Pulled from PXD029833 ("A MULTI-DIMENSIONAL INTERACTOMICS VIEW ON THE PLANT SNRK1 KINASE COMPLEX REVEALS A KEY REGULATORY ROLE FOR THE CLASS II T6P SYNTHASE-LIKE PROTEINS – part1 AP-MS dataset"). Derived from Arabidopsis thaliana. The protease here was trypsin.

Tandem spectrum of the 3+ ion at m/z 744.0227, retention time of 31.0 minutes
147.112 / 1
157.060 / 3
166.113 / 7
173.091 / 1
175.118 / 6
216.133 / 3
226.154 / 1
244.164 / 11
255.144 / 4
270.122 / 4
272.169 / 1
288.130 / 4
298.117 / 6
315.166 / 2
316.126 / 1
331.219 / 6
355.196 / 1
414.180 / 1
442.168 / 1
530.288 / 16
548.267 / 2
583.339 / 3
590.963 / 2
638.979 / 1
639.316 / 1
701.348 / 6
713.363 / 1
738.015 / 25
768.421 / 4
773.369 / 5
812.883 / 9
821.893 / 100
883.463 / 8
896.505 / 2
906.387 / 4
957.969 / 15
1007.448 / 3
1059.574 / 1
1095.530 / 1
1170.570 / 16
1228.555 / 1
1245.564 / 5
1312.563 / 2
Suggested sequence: EWGSKPGSGGAASGQNEAIDRR, probability 0.90
Modifications: none; Calculated monoisotopic mass: 2229.0523 Da; Precursor mass error: -2.7 ppm; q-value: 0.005; Measured neutral mass: 2229.046 Da; Residues the ladder does not order: E1-W2, G3-K5, G7-S8, G9-D20
Assignments: 166.113 = y2^2+ | 175.118 = y1 | 216.133 = int. SK | 226.154 = int. KP | 288.130 = a2 | 298.117 = b2-H2O | 316.126 = b2 | 331.219 = y2 | 442.168 = b4-H2O | 638.979 = y20^3+ | 639.316 = y20^3+ isotope | 701.348 = y14^2+ | 738.015 = precursor-H2O^3+ | 773.369 = y16^2+ | 812.883 = y17-H2O^2+ | 821.893 = y17^2+ | 957.969 = y20^2+